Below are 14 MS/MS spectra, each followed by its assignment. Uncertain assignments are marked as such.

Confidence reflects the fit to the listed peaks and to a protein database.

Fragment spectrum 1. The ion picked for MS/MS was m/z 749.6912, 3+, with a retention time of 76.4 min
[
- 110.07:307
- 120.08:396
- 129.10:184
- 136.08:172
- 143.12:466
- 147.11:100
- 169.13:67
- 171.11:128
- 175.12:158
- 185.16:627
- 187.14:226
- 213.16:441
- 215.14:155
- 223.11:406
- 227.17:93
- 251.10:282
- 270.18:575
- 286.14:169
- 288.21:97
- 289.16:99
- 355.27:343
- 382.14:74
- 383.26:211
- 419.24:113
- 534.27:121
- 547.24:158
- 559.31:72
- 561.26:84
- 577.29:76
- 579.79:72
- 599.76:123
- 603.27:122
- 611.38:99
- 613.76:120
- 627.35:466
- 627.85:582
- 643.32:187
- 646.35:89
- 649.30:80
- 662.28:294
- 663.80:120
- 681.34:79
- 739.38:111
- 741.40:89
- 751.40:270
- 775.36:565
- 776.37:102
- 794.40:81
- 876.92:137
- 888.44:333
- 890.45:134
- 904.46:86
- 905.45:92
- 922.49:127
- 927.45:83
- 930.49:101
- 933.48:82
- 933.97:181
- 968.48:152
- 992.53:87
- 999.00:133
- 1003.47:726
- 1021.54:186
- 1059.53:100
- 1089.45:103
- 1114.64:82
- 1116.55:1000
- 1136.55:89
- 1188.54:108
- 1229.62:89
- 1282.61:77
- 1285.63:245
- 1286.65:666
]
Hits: {"SYMLQDSLEHVQLFDLMR + a sodium ion in place of a proton (+21.982 Da) (site open)": 0.90}
Protein's organism: Homo sapiens
Measured neutral mass: 2246.052 Da
Fragment matches: b13-NH3^2 at 775.36; a2 at 223.11; immonium F at 120.08; immonium H at 110.07; b2 at 251.10; y8 at 1021.54; immonium Y at 136.08; y1 at 175.12; y14^2 at 876.92; y16^2 at 999.00; y7 at 922.49; y4 at 534.27; b10^2 at 613.76; y3 at 419.24; b9 at 1089.45; y7-NH3 at 905.45; y7-H2O at 904.46; y5 at 681.34; b3 at 382.14

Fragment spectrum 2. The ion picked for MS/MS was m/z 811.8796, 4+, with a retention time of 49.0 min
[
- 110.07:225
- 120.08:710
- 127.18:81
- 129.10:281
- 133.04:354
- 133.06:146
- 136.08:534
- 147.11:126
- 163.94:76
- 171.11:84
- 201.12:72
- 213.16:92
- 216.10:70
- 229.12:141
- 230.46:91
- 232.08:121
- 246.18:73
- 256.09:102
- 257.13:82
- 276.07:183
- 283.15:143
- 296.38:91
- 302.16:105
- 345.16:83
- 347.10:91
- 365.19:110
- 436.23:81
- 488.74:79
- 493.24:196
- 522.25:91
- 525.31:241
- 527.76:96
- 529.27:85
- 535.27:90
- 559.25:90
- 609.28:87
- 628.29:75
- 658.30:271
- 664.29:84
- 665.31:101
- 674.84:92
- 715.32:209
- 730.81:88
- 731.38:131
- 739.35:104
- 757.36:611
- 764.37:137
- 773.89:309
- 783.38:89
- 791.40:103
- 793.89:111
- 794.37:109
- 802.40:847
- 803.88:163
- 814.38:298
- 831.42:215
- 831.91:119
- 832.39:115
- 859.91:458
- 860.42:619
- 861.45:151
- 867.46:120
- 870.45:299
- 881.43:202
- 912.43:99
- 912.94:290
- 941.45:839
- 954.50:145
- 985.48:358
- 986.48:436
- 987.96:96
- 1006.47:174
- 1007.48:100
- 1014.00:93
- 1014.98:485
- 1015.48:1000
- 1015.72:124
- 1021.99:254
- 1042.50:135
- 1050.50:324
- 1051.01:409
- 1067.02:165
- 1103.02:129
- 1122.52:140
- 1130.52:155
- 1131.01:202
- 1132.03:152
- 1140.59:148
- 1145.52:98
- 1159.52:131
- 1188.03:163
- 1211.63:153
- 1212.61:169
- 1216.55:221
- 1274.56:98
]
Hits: {"YQHTGAVLDC[Carbamidomethyl]AFYDPTH[Carbamidomethyl]AWSGGLDHQLK": 0.35, "YQHTGAVLDC[Carbamidomethyl]AFYD[Carbamidomethyl]PTHAWSGGLDHQLK": 0.35}
Measured neutral mass: 3243.489 Da
Fragment matches (top candidate): y17^2 isotope at 1015.48; y14^2 at 802.40; y16^2 at 941.45; immonium F at 120.08; y15^2 isotope at 860.42; b7 at 757.36; immonium Y at 136.08; y17^2 at 1014.98; y15^2 at 859.91; b9 at 985.48; immonium C(cam) at 133.04; y18^2 at 1050.50; b8 at 870.45; y1-H2O at 129.10; b6 at 658.30; y4 at 525.31; immonium H at 110.07; b11 at 1216.55; b9^2 at 493.24; int. DC[Carbamidomethyl] at 276.07; y17-NH3^2 at 1006.47; y20^2 at 1188.03; y19^2 at 1130.52; y11 at 1211.63; y10 at 1140.59; y9 at 954.50; int. LD at 229.12; y1 at 147.11; int. C[Carbamidomethyl]A at 232.08; y8 at 867.46; y14-NH3^2 at 793.89; b7-H2O at 739.35; b10 at 1145.52; int. VL at 213.16; int. DC[Carbamidomethyl]A at 347.10; y14^3 at 535.27; int. AV at 171.11; int. AWS at 345.16; int. LD-CO at 201.12

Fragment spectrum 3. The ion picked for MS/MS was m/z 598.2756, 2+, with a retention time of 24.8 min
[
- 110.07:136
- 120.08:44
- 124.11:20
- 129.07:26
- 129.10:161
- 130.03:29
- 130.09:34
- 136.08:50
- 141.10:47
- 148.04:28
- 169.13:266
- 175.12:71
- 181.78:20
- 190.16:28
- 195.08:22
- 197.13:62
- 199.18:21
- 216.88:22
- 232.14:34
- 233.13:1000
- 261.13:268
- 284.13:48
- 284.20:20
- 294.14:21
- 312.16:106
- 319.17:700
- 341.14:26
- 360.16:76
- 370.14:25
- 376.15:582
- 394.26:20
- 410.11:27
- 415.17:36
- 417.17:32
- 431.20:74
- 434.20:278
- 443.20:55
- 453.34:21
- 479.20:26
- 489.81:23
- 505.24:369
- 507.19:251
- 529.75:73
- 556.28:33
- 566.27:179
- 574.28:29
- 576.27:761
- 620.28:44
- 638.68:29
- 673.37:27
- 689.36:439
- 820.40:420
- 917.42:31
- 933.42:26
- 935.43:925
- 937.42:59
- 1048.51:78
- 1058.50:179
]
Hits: {"M[Oxidation]IDMLAAN[Deamidated]SGR": 0.99}
PTMs: oxidation on M1 and deamidation on N8
Calculated monoisotopic mass: 1194.5373 Da
Mass error: -0.5 ppm
Protein's organism: Homo sapiens
Measured neutral mass: 1194.537 Da
Fragment matches: a2 at 233.13; y9 at 935.43; y6 at 576.27; y3 at 319.17; b3 at 376.15; y7 at 689.36; y8 at 820.40; y5 at 505.24; y4 at 434.20; b2 at 261.13; b4 at 507.19; p-CH4SO^2 at 566.27; b3-CH4SO at 312.16; y10 at 1048.51; int. IDM at 360.16; int. DMLA at 431.20; y1 at 175.12; b2-CH4SO at 197.13; b4-CH4SO at 443.20; b5 at 620.28; y2 at 232.14; b5-CH4SO at 556.28; y4-NH3 at 417.17; y9-H2O at 917.42; a4 at 479.20

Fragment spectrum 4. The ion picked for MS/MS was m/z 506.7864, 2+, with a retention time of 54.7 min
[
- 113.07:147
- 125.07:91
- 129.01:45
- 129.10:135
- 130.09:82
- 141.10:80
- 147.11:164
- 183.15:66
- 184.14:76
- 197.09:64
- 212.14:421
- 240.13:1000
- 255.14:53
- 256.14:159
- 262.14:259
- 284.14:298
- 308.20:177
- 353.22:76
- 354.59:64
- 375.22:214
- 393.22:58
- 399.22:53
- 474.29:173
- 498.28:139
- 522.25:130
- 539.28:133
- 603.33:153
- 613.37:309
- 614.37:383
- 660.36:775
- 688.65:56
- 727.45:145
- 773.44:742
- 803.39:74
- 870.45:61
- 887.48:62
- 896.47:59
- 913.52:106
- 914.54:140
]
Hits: {"[Delta:H(2)C(2)]-VNIGEVLDK": 0.90}
PTMs: an acetaldehyde adduct on the N-terminus
Calculated monoisotopic mass: 1011.5601 Da
Mass error: -1.8 ppm
Protein's organism: Homo sapiens
Measured neutral mass: 1011.558 Da
Fragment matches: b2 at 240.13; y6 at 660.36; y7 at 773.44; a2 at 212.14; y2 at 262.14; y3 at 375.22; y4 at 474.29; y1 at 147.11; y5 at 603.33; p-NH3^2 at 498.28; y1-H2O at 129.10; b5 at 539.28; b5-NH3 at 522.25; y1-NH3 at 130.09; b3 at 353.22; y8 at 887.48; y8-NH3 at 870.45; b4-NH3 at 393.22; int. IGEV at 399.22

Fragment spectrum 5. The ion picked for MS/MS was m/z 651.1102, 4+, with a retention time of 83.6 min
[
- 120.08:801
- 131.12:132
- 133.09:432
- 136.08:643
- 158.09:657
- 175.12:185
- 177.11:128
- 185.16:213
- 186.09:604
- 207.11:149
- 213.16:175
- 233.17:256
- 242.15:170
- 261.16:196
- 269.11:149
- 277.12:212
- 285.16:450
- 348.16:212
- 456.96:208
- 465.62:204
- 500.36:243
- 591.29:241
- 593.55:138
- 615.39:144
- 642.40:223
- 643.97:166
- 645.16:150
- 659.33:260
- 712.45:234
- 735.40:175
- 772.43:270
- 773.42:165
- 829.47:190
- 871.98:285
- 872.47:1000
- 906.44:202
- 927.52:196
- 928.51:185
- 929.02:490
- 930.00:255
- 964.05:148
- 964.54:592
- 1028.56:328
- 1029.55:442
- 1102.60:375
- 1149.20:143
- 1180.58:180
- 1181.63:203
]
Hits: {"NAVLFEAISLIIHHDSEPN[Deamidated]LLVR": 0.90}
PTMs: deamidation on N19
Calculated monoisotopic mass: 2600.3962 Da
Mass error: +5.9 ppm
Protein's organism: Homo sapiens
Measured neutral mass: 2600.412 Da
Fragment matches: y15^2 at 872.47; immonium F at 120.08; a2 at 158.09; b2 at 186.09; y17^2 at 964.54; y16^2 at 929.02; b3 at 285.16; y19^2 at 1102.60; y13^2 at 772.43; y11^2 at 659.33; int. LF-CO at 233.17; y4 at 500.36; y6 at 712.45; int. VL-CO at 185.16; int. FE at 277.12; int. FEA at 348.16; int. LF at 261.16; y1 at 175.12; y8 at 928.51; y10 at 1180.58; y19^3 at 735.40; int. VL at 213.16; y5 at 615.39

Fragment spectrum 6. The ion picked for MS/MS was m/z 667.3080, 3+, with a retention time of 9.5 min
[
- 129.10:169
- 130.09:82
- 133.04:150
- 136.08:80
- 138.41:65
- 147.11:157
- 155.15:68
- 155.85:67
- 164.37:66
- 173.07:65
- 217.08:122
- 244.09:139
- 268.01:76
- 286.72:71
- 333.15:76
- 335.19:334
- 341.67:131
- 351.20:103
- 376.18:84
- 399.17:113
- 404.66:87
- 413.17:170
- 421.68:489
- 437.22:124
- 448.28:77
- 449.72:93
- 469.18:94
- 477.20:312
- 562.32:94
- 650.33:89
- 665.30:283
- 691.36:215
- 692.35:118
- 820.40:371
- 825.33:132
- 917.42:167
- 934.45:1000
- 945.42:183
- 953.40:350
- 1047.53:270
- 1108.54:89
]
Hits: {"IQHN[Deamidated]GNC[Carbamidomethyl]QLNEENLSTK": 0.80, "IQHNGN[Deamidated]C[Carbamidomethyl]QLNEENLSTK": 0.15}
Protein's organism: Homo sapiens
Measured neutral mass: 1998.902 Da
Fragment matches (top candidate): y8 at 934.45; y7 at 820.40; b8 at 953.40; y3 at 335.19; b8^2 at 477.20; b6 at 665.30; y9 at 1047.53; y6 at 691.36; b7^2 at 413.17; y1-H2O at 129.10; y8-NH3 at 917.42; y1 at 147.11; immonium C(cam) at 133.04; int. NE at 244.09; b7 at 825.33; y5 at 562.32; b7-NH3^2 at 404.66; y1-NH3 at 130.09; y4 at 448.28; b6^2 at 333.15

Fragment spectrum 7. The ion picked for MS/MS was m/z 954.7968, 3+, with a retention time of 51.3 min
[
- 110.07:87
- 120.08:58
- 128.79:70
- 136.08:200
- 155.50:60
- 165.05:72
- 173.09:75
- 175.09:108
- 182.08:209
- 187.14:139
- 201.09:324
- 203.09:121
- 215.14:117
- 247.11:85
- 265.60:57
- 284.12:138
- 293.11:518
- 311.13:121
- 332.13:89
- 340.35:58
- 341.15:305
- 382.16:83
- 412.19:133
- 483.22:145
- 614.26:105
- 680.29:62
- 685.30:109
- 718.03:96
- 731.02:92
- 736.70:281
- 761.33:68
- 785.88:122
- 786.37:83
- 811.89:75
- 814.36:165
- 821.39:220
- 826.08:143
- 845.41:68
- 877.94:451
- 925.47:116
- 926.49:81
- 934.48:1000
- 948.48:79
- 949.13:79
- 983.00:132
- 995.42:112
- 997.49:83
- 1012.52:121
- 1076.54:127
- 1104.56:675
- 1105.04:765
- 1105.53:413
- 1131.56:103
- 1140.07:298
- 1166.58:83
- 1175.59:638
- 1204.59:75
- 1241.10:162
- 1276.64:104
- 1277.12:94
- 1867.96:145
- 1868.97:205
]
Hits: {"TLTSQDDKPLNYGHALLPGEGAAMAEY": 0.99}
PTMs: none
Calculated monoisotopic mass: 2861.3542 Da
Mass error: +5.0 ppm
Protein's organism: Homo sapiens
Measured neutral mass: 2861.369 Da
Fragment matches: b17^2 at 934.48; b21^2 at 1104.56; b23^2 at 1175.59; y2-H2O at 293.11; b16^2 at 877.94; int. AE at 201.09; int. PGEG at 341.15; b22^2 at 1140.07; b15^2 at 821.39; y1 at 182.08; b17 isotope at 1868.97; immonium Y at 136.08; b24^2 at 1241.10; b17 at 1867.96; int. PGEGAA at 483.22; a2 at 187.14; int. PGE at 284.12; int. PGEGA at 412.19; b18^2 at 983.00; b14^2 at 785.88; y2 at 311.13; int. AM at 203.09; b2 at 215.14; b17-H2O^2 at 925.47; y10 at 995.42; int. AM-CO at 175.09; b25^2 at 1276.64; b22-NH3^2 at 1131.56; int. MAE at 332.13; immonium H at 110.07; y3 at 382.16; b23-H2O^2 at 1166.58; p-NH3^3 at 949.13; int. AE-CO at 173.09; b7 at 761.33

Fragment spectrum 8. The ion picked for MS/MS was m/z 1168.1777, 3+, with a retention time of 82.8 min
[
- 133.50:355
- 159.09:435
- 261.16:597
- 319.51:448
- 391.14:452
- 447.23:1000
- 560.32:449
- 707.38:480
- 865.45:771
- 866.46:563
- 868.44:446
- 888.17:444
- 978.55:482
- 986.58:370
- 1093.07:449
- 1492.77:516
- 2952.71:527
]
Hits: {"M[Oxidation]GWGEEYMGYTNTDNPFGDNNLLGTFIWNK at M+2": 0.50, "M[Oxidation]GWGEEYMGYTNTDN[Deamidated]PFGDNNLLGTFIWNK at M+1": 0.15, "M[Oxidation]GWGEEYMGYTN[Deamidated]TDNPFGDNNLLGTFIWNK at M+1": 0.10, "MGWGEEYM[Oxidation]GYTNTDNPFGDNNLLGTFIWNK at M+2": 0.05}
Protein's organism: Homo sapiens
Measured neutral mass: 3501.511 Da (M+2 peak)
Fragment matches (top candidate): y3 at 447.23; y7 at 865.45; y2 at 261.16; y8 at 978.55; y5 at 707.38; b3 at 391.14; y4 at 560.32; y15^2 at 868.44; immonium W at 159.09

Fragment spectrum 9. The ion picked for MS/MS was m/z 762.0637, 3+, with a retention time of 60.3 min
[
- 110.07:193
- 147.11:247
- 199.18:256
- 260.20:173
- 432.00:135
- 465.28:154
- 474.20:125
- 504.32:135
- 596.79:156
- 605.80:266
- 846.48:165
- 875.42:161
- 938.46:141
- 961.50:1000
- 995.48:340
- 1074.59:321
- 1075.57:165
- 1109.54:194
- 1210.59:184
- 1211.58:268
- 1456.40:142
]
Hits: {"IITHPNFN[Deamidated]GNTLDNDIMLIK": 0.75, "IITHPN[Deamidated]FNGNTLDNDIMLIK": 0.10}
Protein's organism: Sus scrofa
Measured neutral mass: 2283.169 Da
Fragment matches (top candidate): y8 at 961.50; b9 at 995.48; y9 at 1074.59; b11 isotope at 1211.58; b11^2 at 605.80; a2 at 199.18; y1 at 147.11; b10 at 1109.54; immonium H at 110.07; b11 at 1210.59; y2 at 260.20; y7 at 846.48; b11-H2O^2 at 596.79; b4 at 465.28; b8 at 938.46; y4 at 504.32; int. PNFN[Deamidated] at 474.20

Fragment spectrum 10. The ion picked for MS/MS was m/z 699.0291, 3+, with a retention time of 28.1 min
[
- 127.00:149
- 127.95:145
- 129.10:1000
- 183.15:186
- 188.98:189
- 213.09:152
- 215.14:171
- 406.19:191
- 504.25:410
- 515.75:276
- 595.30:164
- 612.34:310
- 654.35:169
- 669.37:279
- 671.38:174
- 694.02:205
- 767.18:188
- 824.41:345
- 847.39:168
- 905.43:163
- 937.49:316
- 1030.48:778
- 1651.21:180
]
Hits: unknown
Measured neutral mass: 2094.065 Da

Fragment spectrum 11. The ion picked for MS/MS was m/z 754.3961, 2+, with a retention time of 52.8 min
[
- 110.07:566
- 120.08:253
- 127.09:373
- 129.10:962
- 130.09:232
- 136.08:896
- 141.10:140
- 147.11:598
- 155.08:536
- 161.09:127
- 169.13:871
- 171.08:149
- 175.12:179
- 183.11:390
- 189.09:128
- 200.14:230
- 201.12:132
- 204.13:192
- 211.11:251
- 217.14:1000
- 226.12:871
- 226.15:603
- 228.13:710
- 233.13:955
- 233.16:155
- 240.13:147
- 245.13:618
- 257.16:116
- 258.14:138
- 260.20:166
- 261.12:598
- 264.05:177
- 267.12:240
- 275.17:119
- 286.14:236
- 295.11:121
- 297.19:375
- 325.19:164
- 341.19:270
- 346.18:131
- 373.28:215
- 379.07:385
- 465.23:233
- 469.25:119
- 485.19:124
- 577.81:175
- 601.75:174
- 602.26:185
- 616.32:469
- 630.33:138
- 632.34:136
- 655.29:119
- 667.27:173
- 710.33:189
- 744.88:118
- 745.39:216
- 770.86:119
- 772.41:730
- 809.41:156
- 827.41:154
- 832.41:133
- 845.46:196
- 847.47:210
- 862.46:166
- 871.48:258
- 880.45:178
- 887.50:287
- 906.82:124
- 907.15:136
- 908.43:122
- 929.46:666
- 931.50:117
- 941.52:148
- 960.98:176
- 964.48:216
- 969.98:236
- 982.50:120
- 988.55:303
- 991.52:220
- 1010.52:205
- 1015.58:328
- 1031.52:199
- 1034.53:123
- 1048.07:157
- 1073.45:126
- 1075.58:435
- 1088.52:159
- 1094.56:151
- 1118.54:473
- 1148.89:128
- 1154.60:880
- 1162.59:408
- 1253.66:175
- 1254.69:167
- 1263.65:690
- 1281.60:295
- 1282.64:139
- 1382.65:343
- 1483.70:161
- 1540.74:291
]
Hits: {"LMTSSTNN[Deamidated]WVLIK": 0.50, "LMTSSTN[Deamidated]NWVLIK": 0.45}
Protein's organism: Homo sapiens
Measured neutral mass: 1506.778 Da
Fragment matches (top candidate): a2 at 217.14; y1-H2O at 129.10; y11 at 1263.65; b2 at 245.13; y1 at 147.11; y9 at 1075.58; y8 at 988.55; y7 at 887.50; y1-NH3 at 130.09; p-H2O^2 at 745.39; y3 at 373.28; y2 at 260.20; b3 at 346.18

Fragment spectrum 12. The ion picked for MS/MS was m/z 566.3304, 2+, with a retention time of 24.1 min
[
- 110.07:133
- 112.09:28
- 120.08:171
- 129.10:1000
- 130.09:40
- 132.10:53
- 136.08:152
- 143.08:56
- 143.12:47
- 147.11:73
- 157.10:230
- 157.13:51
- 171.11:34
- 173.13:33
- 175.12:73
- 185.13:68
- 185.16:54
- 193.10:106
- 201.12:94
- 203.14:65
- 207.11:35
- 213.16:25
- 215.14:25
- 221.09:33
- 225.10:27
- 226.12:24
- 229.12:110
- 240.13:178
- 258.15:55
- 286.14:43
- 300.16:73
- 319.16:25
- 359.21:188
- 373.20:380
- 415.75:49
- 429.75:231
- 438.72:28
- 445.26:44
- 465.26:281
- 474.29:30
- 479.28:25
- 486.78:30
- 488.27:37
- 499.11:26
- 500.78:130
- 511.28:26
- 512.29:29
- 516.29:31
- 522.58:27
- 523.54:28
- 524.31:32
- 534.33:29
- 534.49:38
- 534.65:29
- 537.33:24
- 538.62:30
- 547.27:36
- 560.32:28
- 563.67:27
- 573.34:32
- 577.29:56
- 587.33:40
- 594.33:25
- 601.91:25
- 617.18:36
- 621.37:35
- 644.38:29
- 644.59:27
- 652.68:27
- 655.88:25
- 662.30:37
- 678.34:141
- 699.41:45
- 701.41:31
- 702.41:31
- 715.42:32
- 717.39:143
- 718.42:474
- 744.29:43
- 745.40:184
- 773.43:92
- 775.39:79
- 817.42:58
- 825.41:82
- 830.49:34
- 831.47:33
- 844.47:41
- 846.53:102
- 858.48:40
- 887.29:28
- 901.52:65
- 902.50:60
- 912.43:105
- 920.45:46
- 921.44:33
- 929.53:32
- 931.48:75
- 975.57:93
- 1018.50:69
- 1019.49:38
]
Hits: {"GVEKPPHLAAL": 0.99}
PTMs: none
Calculated monoisotopic mass: 1130.6448 Da
Mass error: +1.3 ppm
Protein's organism: Homo sapiens
Measured neutral mass: 1130.646 Da
Fragment matches: a2 at 129.10; y7 at 718.42; b7^2 at 373.20; b9^2 at 465.26; b8^2 at 429.75; b2 at 157.10; b7 at 745.40; immonium H at 110.07; b10^2 at 500.78; int. VE at 229.12; y8 at 846.53; int. VE-CO at 201.12; y9 at 975.57; y2-H2O at 185.13; y2 at 203.14; int. AA at 143.08; a3 at 258.15; y1 at 132.10; int. PPHL at 445.26; b3 at 286.14; b8 at 858.48; int. PPHLAA at 587.33; y6 at 621.37; a8 at 830.49; y5 at 524.31; b9 at 929.53; int. PPHLA at 516.29; b5 at 511.28; y9-H2O^2 at 479.28

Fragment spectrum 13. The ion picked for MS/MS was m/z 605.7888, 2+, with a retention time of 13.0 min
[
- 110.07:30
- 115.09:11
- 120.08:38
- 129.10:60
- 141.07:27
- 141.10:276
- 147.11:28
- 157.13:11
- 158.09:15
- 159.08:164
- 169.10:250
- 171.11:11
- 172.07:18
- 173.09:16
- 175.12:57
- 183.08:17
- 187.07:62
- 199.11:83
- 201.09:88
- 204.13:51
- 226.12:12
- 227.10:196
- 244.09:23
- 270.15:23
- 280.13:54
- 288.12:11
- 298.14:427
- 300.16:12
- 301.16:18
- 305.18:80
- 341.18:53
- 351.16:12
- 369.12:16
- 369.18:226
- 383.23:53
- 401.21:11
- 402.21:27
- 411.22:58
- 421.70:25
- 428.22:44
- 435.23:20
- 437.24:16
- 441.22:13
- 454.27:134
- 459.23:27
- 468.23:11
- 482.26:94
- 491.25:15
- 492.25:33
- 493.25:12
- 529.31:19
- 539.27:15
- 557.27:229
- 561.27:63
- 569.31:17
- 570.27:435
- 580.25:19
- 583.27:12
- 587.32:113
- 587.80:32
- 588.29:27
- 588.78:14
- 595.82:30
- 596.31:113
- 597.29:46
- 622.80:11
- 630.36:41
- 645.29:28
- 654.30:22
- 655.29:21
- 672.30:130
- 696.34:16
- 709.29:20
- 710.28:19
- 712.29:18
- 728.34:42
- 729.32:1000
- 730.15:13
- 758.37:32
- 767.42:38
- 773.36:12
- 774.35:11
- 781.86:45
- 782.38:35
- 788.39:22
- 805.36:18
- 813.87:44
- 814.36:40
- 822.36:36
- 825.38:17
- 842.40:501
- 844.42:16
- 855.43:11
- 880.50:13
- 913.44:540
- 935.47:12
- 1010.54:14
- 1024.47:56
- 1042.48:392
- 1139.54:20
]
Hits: {"APEALGDED[Dehydrated]GVR": 0.80}
Measured neutral mass: 1209.563 Da
Fragment matches: y7 at 729.32; y9 at 913.44; y8 at 842.40; y11^2 at 570.27; b3 at 298.14; y10 at 1042.48; a2 at 141.10; b2 at 169.10; y5 at 557.27; b4 at 369.18; int. PE at 227.10; a5 at 454.27; y6 at 672.30; b5 at 482.26; int. EA at 201.09; int. PE-CO at 199.11; y11-H2O^2 at 561.27; int. PEAL at 411.22; y1 at 175.12; y10-H2O at 1024.47; b3-H2O at 280.13; a4 at 341.18; y4 at 428.22; y8^2 at 421.70; a3 at 270.15; y11 at 1139.54; y7-NH3 at 712.29; int. EA-H2O at 183.08; int. EA-CO at 173.09; y1-NH3 at 158.09; int. PEALGD at 583.27; b4-H2O at 351.16; int. LG at 171.11

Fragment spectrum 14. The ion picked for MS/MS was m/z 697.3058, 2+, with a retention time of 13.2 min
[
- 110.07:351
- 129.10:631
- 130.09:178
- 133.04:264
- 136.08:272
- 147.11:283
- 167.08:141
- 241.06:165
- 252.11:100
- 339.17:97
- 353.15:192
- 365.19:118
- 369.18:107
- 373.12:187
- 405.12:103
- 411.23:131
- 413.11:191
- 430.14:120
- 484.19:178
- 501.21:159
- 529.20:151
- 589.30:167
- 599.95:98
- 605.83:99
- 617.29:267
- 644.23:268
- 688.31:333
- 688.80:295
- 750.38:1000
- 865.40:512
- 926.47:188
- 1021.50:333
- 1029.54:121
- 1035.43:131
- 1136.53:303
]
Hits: {"C[Carbamidomethyl]PDGVDPNQYTK": 0.99}
PTMs: carbamidomethylation on C1
Calculated monoisotopic mass: 1392.5980 Da
Mass error: -0.7 ppm
Protein's organism: Homo sapiens
Measured neutral mass: 1392.597 Da
Fragment matches: y6 at 750.38; y1-H2O at 129.10; y7 at 865.40; y9 at 1021.50; p-H2O^2 at 688.31; y10 at 1136.53; p-NH3^2 at 688.80; y1 at 147.11; immonium Y at 136.08; b6 at 644.23; y11^2 at 617.29; a1 at 133.04; b3 at 373.12; y1-NH3 at 130.09; a5 at 501.21; b5 at 529.20; y3 at 411.23; b4 at 430.14; int. PDGV at 369.18

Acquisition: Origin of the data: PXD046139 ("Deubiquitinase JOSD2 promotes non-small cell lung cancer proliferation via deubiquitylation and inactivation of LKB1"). The sample comes from Homo sapiens. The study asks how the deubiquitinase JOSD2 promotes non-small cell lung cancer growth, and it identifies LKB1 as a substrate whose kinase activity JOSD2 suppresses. Sample details: material: cell lysate affinity pull-down. Proteolysis was carried out with trypsin. Fragmentation was carried out by HCD, with Q Exactive Plus as the instrument.